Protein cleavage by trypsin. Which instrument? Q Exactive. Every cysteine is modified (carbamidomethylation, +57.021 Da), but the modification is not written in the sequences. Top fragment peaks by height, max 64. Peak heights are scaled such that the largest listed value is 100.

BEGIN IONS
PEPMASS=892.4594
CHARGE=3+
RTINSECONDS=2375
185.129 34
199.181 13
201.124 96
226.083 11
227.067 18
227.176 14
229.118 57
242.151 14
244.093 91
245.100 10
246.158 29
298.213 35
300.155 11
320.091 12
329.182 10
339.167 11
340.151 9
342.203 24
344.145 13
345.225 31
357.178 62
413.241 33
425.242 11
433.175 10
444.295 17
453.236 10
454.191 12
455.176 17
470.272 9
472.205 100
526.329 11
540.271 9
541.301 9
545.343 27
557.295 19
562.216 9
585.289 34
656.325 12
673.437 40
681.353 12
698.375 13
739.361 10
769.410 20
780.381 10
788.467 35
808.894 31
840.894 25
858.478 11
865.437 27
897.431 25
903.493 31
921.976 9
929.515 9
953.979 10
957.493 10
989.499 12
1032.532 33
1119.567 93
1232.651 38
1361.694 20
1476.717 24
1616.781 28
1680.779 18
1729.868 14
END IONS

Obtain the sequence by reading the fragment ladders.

The precursor is at m/z 892.4594, its charge is 3+, and its neutral mass is 2674.356 Da.

y fragments, read from the C-terminus, starting with one water and one proton (19.018):
y2 246.158: +227.140 = possibly A + R, or L/I + N, or Q + V (order not shown)
y3 345.225: +99.067 = V
y4 444.295: +99.070 = V
y5 545.343: +101.048 = T
y6 673.437: +128.094 = K
y7 788.467: +115.030 = D
y8 903.493: +115.026 = D
y9 1032.532: +129.039 = E
y10 1119.567: +87.035 = S
y11 1232.651: +113.084 = L/I
y12 1361.694: +129.043 = E
y13 1476.717: +115.023 = D
y15 1680.779: +204.062 = possibly G + M(+15.99) (order not shown)
Going from the last y ion to the whole peptide (MH+): 994.58 = residues not identified by this step

The b ladder begins at 1.007 (a proton) and is read from the N-terminus:
b2 229.118: +228.111 = possibly D + L/I, or E + V, or M + P (order not shown)
b3 357.178: +128.060 = Q
b4 472.205: +115.027 = D
b5 585.289: +113.084 = L/I
b6 698.375: +113.086 = L/I
b7 769.410: +71.035 = A

Across the two ladders, b 769.410 to the complement of y 1680.779: 226.18 = possibly L/I + L/I

The steps fix [gap 228.111]QDLLA[gap 226.18][gap 204.062]DELSEDDKTVV[gap 227.140], where a mass stands for residues that they leave open. Read L as L or I.

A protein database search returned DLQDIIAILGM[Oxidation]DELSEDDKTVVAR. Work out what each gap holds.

228.111 Da is DL, whose residues add up to 228.111.
226.18 Da is IL, whose residues add up to 226.168.
204.062 Da is GM[Oxidation], whose residues add up to 204.057.
227.140 Da is AR, whose residues add up to 227.138.
Peptide mass: 2674.337 Da (calculated).

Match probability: 0.99
Labelled peaks: internal IA at 185.129 | internal II-CO at 199.181 | a2 at 201.124 | internal II at 227.176 | b2 at 229.118 | internal LQ at 242.151 | internal QD at 244.093 | y2 at 246.158 | internal IIA at 298.213 | internal GM[Oxidation]D at 320.091 | a3 at 329.182 | b3-H2O at 339.167 | b3-NH3 at 340.151 | internal DII at 342.203 | y3 at 345.225 | b3 at 357.178 | internal DIIA at 413.241 | internal LGM[Oxidation]D at 433.175 | y4 at 444.295 | b4-H2O at 454.191 | b4-NH3 at 455.176 | b4 at 472.205 | y5 at 545.343 | a5 at 557.295 | b5 at 585.289 | y6 at 673.437 | y12++ at 681.353 | b6 at 698.375 | b7 at 769.410 | y7 at 788.467 | y15-CH4SO++ at 808.894 | y15++ at 840.894 | y16-CH4SO++ at 865.437 | y16++ at 897.431 | y8 at 903.493 | y17-CH4SO++ at 921.976 | y17++ at 953.979 | y18-CH4SO++ at 957.493 | y18++ at 989.499 | y9 at 1032.532 | y10 at 1119.567 | y11 at 1232.651 | y12 at 1361.694 | y13 at 1476.717 | y15-CH4SO at 1616.781 | y15 at 1680.779 | y16-CH4SO at 1729.868